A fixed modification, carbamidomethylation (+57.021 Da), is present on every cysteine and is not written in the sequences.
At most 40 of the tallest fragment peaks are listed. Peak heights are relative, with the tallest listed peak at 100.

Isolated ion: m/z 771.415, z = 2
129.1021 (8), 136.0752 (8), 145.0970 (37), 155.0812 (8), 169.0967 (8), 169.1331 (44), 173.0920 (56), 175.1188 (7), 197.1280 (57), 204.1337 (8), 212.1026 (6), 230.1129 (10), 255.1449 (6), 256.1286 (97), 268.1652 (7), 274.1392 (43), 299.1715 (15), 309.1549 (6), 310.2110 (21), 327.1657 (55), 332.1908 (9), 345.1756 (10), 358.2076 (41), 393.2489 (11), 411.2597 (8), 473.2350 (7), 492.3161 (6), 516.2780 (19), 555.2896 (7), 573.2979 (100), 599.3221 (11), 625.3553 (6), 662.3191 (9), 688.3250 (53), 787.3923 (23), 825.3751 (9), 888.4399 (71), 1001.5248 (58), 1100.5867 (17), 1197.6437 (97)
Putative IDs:
1. TATAPVITVDGPSGAGK, confident
Calculated monoisotopic mass: 1540.8097 Da
Explained intensity: 87%
Stretches of unproven order: T1-A2, P12-S13, G14-A15, G16-K17
Annotated peaks:
204.1337: y2
332.1908: y4
516.2780: y6
573.2979: y7
688.3250: y8
787.3923: y9
888.4399: y10
1001.5248: y11
1100.5867: y12
1197.6437: y13
599.3221: y13++
173.0920: b2
274.1392: b3
345.1756: b4
129.1021: y1-H2O
555.2896: y7-H2O
155.0812: b2-H2O
256.1286: b3-H2O
327.1657: b4-H2O
145.0970: a2
169.0967: int(AP)
169.1331: int(PV-CO)
197.1280: int(PV)
268.1652: int(APV)
310.2110: int(PVI)
411.2597: int(PVIT)
625.3553: int(PVITVD)

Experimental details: Digest: trypsin. The instrument was Q Exactive, and the fragmentation method was HCD.